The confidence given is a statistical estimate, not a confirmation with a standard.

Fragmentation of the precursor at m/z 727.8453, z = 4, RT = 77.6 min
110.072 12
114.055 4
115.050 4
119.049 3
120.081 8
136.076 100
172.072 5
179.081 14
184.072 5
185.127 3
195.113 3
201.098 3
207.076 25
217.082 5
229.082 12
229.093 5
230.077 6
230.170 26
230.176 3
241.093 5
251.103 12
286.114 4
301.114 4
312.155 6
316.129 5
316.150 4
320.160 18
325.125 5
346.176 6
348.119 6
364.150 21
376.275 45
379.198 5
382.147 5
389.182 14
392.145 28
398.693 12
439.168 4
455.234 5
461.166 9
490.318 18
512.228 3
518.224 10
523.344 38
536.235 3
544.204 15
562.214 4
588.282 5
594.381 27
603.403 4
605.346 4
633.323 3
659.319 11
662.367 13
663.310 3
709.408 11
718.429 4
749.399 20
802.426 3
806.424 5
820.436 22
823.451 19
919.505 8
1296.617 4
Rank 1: [Acetyl]-ADYSTVPPPSSGSAGGGGGGGGGGGVNDAFK[TMT6plex]
Assignment confidence: 0.90
Modifications: acetylation on the N-terminus and a TMT 6/10/11-plex tag on K31
Mass error: +1.6 ppm
Matched intensity: 55%
Bonds covered: 8 of 30
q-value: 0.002
Protein: Far upstream element-binding protein 1 (FUBP1, Q96AE4)
Residues: 2-32
Species: Homo sapiens
Precursor neutral mass: 2907.352 Da
Fragment assignments:
110.072 12 unassigned
114.055 4 b1+
115.050 4 int. GG
119.049 3 unassigned
120.081 8 Imm-F
136.076 100 Imm-Y
172.072 5 int. GGG
179.081 14 unassigned
184.072 5 unassigned
185.127 3 unassigned
195.113 3 int. PP
201.098 3 unassigned
207.076 25 unassigned
217.082 5 unassigned
229.082 12 b2+
229.093 5 int. GGGG
230.077 6 int. ND
230.170 26 intact tag
230.176 3 unassigned
241.093 5 unassigned
251.103 12 int. YS
286.114 4 unassigned
301.114 4 int. NDA
312.155 6 unassigned
316.129 5 unassigned
316.150 4 unassigned
320.160 18 unassigned
325.125 5 unassigned
346.176 6 unassigned
348.119 6 unassigned
364.150 21 a3+
376.275 45 y1+
379.198 5 int. PPPS
382.147 5 unassigned
389.182 14 unassigned
392.145 28 b3+
398.693 12 unassigned
439.168 4 unassigned
455.234 5 unassigned
461.166 9 b4-H2O+
490.318 18 unassigned
512.228 3 unassigned
518.224 10 unassigned
523.344 38 y2+
536.235 3 unassigned
544.204 15 unassigned
562.214 4 b5-H2O+
588.282 5 unassigned
594.381 27 y3+
603.403 4 unassigned
605.346 4 unassigned
633.323 3 unassigned
659.319 11 unassigned
662.367 13 unassigned
663.310 3 unassigned
709.408 11 y4+
718.429 4 unassigned
749.399 20 unassigned
802.426 3 unassigned
806.424 5 y5-NH3+
820.436 22 unassigned
823.451 19 y5+
919.505 8 unassigned
1296.617 4 unassigned

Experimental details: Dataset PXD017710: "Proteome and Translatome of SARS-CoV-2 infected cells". The sample is from Homo sapiens. Experimental condition: run type: fraction series; material: cells; fraction: 2. Digestion was done with trypsin. MS2 spectra: HCD, acquired on Q Exactive HF.